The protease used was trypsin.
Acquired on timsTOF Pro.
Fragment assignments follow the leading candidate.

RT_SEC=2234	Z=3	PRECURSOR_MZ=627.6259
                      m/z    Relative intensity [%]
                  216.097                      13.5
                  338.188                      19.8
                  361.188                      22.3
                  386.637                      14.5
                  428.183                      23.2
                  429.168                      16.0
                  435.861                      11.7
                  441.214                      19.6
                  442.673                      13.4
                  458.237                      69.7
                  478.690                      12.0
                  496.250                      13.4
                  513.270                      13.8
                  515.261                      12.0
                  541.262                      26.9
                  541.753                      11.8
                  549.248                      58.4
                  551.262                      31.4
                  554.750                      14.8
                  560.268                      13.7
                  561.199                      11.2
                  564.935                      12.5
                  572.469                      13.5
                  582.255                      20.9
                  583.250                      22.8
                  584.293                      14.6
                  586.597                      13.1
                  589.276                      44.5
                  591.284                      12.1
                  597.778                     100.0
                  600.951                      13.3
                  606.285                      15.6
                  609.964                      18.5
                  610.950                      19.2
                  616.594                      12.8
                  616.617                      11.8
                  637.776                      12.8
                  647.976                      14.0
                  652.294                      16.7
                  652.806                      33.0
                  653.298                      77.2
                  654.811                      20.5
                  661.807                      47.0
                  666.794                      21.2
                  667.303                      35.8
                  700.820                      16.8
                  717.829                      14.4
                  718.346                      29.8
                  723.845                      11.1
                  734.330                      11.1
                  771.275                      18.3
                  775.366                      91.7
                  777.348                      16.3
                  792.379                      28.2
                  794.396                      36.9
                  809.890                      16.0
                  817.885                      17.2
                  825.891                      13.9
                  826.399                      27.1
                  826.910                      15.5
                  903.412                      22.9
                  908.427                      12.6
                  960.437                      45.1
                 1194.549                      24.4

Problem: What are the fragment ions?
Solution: internal-TN 216.097; y3 361.188; b4-H2O 428.183; b4-NH3 429.168; y4-NH3 441.214; y4 458.237; b5-H2O 541.262; y10++ 549.248; y5 589.276; y11++ 597.778; y12-H2O++ 652.806; y12-NH3++ 653.298; y12++ 661.807; y13++ 718.346; y6 775.366; y15++ 825.891; y15++ isotope 826.399; y8 903.412; y9 960.437; y11 1194.549

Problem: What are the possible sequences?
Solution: ETTNIQPHGGAWMPADR (99%)

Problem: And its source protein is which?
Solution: Nucleoporin Nup120/160 beta-propeller domain-containing protein (JYZ213_LOCUS15896, A0A814GQ32, Adineta steineri), residues 36 to 52 (not unique: other genes encoding it, 7).

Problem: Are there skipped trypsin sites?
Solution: Missed sites: 0.